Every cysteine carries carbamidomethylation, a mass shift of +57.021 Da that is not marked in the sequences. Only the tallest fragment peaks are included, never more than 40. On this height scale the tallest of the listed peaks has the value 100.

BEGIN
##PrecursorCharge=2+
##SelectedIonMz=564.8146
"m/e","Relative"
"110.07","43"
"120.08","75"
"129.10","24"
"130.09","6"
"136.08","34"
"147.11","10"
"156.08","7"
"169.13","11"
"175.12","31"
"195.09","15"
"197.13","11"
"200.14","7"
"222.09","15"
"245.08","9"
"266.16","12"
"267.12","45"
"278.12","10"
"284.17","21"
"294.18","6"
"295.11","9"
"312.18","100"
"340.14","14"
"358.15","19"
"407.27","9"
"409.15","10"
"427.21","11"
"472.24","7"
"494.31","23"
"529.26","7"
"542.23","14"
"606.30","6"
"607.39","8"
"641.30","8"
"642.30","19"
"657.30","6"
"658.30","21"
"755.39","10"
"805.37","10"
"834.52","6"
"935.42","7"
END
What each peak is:
y1 +K 147.11
y2 +H 284.17
y4 +PI 494.31
y5 +L 607.39
y7 +NI 834.52
b2 +MY 295.11
b3 +N 409.15
y1-H2O 129.10
y1-NH3 130.09
y2-H2O 266.16
a2 267.12
imm H 110.07
imm Y 136.08
Candidates:
#1 MYNILPIHK	99%
PTMs: none
Matched intensity: 35%
Backbone bonds with an ion: 6 of 8
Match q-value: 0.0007
Observed mass: 1127.615 Da

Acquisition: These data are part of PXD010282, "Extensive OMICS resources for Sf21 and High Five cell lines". The study's record names Spodoptera frugiperda and Trichoplusia ni. Digested with trypsin. Fragments with a clear isotope pattern were recalculated as singly charged ions.